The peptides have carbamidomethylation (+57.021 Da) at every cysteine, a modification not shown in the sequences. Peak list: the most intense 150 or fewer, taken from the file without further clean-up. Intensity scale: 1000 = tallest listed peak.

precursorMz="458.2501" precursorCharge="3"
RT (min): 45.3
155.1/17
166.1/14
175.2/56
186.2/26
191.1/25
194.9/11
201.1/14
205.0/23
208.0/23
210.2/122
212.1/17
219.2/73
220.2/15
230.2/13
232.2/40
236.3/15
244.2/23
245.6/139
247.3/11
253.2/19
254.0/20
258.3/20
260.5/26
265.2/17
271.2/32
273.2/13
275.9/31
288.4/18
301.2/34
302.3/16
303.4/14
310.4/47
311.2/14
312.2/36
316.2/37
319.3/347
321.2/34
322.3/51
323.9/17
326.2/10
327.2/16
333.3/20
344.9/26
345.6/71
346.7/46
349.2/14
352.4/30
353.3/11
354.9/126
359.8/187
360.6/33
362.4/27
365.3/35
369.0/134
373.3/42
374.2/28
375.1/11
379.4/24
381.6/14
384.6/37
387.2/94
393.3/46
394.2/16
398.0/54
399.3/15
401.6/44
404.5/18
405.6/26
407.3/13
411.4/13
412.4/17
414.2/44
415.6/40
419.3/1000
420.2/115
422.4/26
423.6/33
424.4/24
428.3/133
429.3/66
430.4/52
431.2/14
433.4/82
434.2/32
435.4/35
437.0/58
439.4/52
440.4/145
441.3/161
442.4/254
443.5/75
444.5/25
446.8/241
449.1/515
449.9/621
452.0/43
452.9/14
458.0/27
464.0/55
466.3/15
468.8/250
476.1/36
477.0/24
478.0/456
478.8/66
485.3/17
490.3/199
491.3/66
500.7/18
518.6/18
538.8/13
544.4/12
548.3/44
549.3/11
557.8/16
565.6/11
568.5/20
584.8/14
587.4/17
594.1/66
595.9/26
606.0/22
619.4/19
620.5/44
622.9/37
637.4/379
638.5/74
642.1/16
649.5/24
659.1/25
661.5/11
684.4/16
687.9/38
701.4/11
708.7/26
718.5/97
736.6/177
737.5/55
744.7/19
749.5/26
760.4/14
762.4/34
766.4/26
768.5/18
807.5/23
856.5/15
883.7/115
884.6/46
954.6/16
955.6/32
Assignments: y1 at 175.2, y3^2 at 210.2, a3 at 258.3, b6^2 at 319.3, y2 at 322.3, b7-18^2 or y6-18^2 at 359.8, y6^2 or b7^2 at 369.0, y3 at 419.3, y3 isotope at 420.2, b8-18^2 at 433.4, b8^2 at 442.4, b9-18^2 at 468.8, b9^2 at 478.0, y4 at 490.3, y4 isotope at 491.3, y5 or b6 at 637.4, b7-18 at 718.5, y6 or b7 at 736.6, b8 at 883.7, b8 isotope at 884.6
Candidates: {"ADVHLTVFAPFR": 0.99}
Calculated mass: 1371.7299 Da; Mass error: -1.1 ppm; Backbone bonds with an ion: 5 of 11; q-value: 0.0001; Source protein: Mitochondrial glycoprotein (Tb11.02.1150, Q386E5); Position in protein: 218-229; Observed mass: 1371.728 Da; Residues whose order the peaks leave open: A1-T6, V7-F8

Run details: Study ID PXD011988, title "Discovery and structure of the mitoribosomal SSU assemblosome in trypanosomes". Source organism: Trypanosoma brucei brucei TREU927. Sample conditions: strain: TREU927; material: affinity-purified mitoribosomal small subunit assembly intermediate. Proteins were proteolysed with trypsin. Instrument of acquisition: LTQ Orbitrap Elite. Low-resolution MS/MS; allow 0.5 m/z on fragment masses.